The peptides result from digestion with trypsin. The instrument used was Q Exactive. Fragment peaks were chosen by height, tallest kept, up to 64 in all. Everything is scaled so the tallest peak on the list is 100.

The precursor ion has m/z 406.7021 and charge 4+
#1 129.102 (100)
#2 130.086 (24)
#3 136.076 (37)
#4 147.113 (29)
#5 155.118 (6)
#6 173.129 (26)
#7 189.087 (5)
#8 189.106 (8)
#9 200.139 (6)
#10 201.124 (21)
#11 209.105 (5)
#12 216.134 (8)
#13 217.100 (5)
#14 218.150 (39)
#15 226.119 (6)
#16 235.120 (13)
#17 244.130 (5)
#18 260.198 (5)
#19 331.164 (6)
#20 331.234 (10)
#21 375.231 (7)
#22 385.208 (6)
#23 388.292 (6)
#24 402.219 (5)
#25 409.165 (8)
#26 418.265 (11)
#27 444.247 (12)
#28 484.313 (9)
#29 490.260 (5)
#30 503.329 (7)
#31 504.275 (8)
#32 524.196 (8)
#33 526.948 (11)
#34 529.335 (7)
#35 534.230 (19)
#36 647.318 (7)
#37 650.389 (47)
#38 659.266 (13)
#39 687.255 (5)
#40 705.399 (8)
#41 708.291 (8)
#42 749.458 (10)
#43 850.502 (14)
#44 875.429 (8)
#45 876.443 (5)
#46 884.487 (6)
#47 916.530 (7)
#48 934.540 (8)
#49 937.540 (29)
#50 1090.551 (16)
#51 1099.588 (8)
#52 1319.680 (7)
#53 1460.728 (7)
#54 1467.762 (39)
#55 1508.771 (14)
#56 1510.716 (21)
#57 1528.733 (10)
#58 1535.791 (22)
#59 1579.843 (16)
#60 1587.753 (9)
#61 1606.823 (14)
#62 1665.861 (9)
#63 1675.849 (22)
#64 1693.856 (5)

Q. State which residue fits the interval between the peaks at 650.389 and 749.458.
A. The spacing of 99.069 matches valine (V), whose residue mass is 99.068.

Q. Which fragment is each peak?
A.
* 147.113 = y1 +K
* 260.198 = y2 +L
* 388.292 = y3 +K
* 650.389 = y5 +FD
* 749.458 = y6 +V
* 375.231 = y6²⁺
* 850.502 = y7 +T
* 937.540 = y8 +S
* 1508.771 = y13
* 524.196 = b5
* 687.255 = b6 +Y
* 129.102 = y1-H2O
* 130.086 = y1-NH3
* 659.266 = a6
* 409.165 = int(PHAC)
* 136.076 = imm Y

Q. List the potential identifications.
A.
1. DPHACYSTVFDKLK | confident, 99%

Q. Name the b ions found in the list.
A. b5 and b6.